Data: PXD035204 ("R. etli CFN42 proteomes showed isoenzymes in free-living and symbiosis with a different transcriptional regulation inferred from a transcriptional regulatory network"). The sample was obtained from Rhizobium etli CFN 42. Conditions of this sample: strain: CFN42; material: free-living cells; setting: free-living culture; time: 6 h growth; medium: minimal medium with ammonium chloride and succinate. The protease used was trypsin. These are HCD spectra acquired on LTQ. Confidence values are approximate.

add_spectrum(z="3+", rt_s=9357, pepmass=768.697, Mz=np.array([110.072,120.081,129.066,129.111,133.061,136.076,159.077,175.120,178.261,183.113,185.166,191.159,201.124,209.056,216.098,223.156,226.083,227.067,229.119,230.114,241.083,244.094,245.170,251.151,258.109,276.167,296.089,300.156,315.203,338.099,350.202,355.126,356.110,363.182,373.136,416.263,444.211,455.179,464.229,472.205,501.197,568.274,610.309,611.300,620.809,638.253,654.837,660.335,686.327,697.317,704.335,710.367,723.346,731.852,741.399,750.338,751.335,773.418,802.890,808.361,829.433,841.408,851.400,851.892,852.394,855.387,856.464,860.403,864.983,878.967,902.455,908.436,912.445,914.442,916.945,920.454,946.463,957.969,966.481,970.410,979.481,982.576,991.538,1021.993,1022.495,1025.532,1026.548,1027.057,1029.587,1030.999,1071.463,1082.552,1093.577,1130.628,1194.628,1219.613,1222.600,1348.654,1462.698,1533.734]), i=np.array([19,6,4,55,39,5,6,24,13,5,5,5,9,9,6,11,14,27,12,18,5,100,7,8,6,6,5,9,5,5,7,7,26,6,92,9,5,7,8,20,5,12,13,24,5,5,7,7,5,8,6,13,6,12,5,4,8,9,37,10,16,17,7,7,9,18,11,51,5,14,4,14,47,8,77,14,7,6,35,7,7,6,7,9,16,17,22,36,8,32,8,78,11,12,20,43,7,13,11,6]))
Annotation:
m/z 110.07: immonium H
m/z 120.08: immonium F
m/z 159.08: internal TG
m/z 175.12: y1+
m/z 201.12: internal EV-CO
m/z 216.10: a2+
m/z 226.08: b2-H2O+
m/z 227.07: b2-NH3+
m/z 229.12: internal EV
m/z 230.11: internal QE-CO
m/z 244.09: b2+
m/z 258.11: internal QE
m/z 300.16: internal IDA
m/z 355.13: b3-H2O+
m/z 356.11: b3-NH3+
m/z 363.18: y3+
m/z 373.14: b3+
m/z 444.21: a4+
m/z 455.18: b4-NH3+
m/z 464.23: y4+
m/z 472.21: b4+
m/z 610.31: y11++
m/z 611.30: y5+
m/z 710.37: y6+
m/z 731.85: y13++
m/z 802.89: y15++
m/z 841.41: y7+
m/z 851.40: y16-H2O++
m/z 851.89: y16-NH3++
m/z 852.39: y16-NH3++ iso1
m/z 860.40: y16++
m/z 908.44: y17-NH3++
m/z 912.45: y8+
m/z 916.95: y17++
m/z 957.97: y18-NH3++
m/z 966.48: y18++
m/z 1021.99: y19-H2O++
m/z 1022.50: y19-NH3++
m/z 1025.53: y9+
m/z 1031.00: y19++
m/z 1082.55: y10+
m/z 1219.61: y11+
m/z 1348.65: y12+
m/z 1462.70: y13+
m/z 1533.73: y14+
Candidate sequences: {"DQEVIDAANEHGIAMVFTGMR": "99%"}
Mods: none
Formula: C97H154N28O33S2
Intensity explained: 65%
Bonds covered: 18 of 20
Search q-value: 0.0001
Protein: Bifunctional purine biosynthesis protein PurH (purH, Q2K2T6)
Position in protein: 514-534